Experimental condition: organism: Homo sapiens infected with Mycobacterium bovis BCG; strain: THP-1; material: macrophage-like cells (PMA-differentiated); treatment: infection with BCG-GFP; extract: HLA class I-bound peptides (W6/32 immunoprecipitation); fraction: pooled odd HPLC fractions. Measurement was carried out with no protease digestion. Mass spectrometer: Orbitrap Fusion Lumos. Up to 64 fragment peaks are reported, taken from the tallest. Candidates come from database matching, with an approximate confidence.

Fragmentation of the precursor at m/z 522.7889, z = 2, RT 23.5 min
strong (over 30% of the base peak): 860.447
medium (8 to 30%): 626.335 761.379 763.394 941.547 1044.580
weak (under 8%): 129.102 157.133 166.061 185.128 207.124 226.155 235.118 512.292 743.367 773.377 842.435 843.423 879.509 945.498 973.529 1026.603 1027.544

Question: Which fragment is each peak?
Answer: y_4 (512.292) | y_5 +N (626.335) | y_6 +H (763.394) | y_7 +P (860.447) | y_8 +L (973.529) | b_2 +AL (185.128) | y_7-H2O (842.435) | y_7-NH3 (843.423) | a_2 (157.133) | int(PH-CO) (207.124) | int(PH) (235.118) | int(PHNTHR) (743.367)

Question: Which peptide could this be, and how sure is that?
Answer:
1. ALPHNTHRV, 99%

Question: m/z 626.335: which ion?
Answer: m/z 626.335 represents y_5, namely the last 5 residues (NTHRV), charge 1+.

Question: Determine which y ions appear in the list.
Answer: y4, y5, y6, y7 and y8.